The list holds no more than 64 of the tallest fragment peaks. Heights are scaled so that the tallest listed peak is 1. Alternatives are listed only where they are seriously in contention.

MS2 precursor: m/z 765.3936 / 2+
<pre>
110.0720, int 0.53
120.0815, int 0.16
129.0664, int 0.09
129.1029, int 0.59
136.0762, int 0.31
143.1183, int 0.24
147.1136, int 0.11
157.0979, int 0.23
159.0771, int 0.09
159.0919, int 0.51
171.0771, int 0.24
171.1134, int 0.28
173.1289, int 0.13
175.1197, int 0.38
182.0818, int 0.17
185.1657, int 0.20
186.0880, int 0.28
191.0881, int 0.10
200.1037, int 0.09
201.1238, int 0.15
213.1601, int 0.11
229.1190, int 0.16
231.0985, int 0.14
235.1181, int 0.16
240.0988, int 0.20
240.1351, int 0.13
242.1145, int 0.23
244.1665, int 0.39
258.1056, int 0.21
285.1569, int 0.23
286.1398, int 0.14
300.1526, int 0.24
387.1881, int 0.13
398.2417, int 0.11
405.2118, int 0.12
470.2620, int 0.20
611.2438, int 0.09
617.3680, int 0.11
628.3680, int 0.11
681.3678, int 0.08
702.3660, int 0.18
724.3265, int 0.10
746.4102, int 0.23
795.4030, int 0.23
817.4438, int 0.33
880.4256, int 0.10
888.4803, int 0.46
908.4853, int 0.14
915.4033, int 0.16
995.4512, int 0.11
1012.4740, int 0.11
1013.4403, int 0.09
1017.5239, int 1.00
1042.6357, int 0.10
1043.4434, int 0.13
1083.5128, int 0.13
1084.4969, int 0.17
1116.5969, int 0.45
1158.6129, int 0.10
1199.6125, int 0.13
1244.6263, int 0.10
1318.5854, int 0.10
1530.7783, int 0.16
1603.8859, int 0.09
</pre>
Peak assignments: {"y1": 175.1197, "y3": 405.2118, "y5": 617.3680, "y6": 746.4102, "y7": 817.4438, "y8": 888.4803, "y9": 1017.5239, "y10": 1116.5969, "b2": 157.0979, "b3": 286.1398, "a2": 129.1029}
Likeliest peptide: GVEQVEAAELVTER
Confidence: 0.99
Modifications: none
Calculated monoisotopic mass: 1528.7733 Da
Precursor mass error: -0.4 ppm
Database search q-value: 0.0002
Source protein: Bis(5'-nucleosyl)-tetraphosphatase PrpE (Asymmetrical) (prpE, A0ABY3YY64)
Residues: 166-179
Organism: Streptomyces rimosus
Observed mass: 1528.773 Da
Residues the ladder does not order: G1-V2, L10-V11, T12-E13

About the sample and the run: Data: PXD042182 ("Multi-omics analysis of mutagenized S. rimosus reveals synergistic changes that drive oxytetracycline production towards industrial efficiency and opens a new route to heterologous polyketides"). Organism: Streptomyces rimosus subsp. rimosus. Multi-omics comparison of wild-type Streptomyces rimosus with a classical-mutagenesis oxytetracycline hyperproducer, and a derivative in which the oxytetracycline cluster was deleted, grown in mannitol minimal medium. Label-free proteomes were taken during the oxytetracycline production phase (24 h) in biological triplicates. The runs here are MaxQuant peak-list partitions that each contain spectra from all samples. Experimental condition: material: cells. Digestion protease: trypsin. Tandem mass spectra were obtained on Q Exactive HF. Charge deconvolution was applied to those fragments whose charge was readable.